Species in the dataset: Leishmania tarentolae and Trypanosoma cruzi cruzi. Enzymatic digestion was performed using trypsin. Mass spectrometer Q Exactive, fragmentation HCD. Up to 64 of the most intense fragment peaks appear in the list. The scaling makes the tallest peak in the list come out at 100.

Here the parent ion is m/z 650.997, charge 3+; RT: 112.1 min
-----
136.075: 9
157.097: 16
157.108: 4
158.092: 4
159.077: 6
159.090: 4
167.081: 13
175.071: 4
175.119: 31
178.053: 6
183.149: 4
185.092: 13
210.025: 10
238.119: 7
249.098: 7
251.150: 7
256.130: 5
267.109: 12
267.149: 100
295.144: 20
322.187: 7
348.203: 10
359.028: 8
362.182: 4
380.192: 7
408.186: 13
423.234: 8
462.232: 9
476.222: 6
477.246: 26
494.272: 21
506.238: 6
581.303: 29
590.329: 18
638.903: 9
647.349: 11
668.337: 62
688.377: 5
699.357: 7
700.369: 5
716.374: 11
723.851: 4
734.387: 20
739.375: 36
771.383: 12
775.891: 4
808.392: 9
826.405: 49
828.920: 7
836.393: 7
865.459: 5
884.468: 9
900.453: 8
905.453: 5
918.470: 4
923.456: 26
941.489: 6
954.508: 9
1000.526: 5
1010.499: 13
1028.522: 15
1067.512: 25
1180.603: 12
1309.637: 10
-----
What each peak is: 157.10 SP-CO internal; 157.11 y1-H2O; 158.09 y1-NH3; 159.08 SA internal; 167.08 SP-H2O internal; 175.07 SS internal; 175.12 y1; 185.09 SP internal; 238.12 PSA-H2O internal; 249.10 HE-H2O internal; 251.15 LH internal; 256.13 PSA internal; 267.11 HE internal; 267.15 a2; 295.14 b2; 322.19 y2; 348.20 PLH internal; 362.18 LHE-H2O internal; 380.19 LHE internal; 423.23 y3; 462.23 y9^2; 477.25 y4-NH3; 494.27 y4; 581.30 y5; 590.33 PLHEI internal; 647.35 PLHEIG internal; 668.34 y6; 723.85 y14^2; 739.38 y7; 771.38 b6; 808.39 y8-H2O; 826.41 y8; 828.92 y16^2; 884.47 b7; 905.45 y9-H2O; 923.46 y9; 941.49 b8; 1000.53 a9; 1010.50 y10; 1028.52 b9; 1067.51 y11; 1180.60 y12; 1309.64 y13
Ranked matches:
* FFPLHEIGSPSASSATFR - 99%
Elemental formula: C90H131N23O26
Intensity explained: 81%
Backbone bonds with an ion: 15 of 17
Order not fixed by the main ion series: P3-L4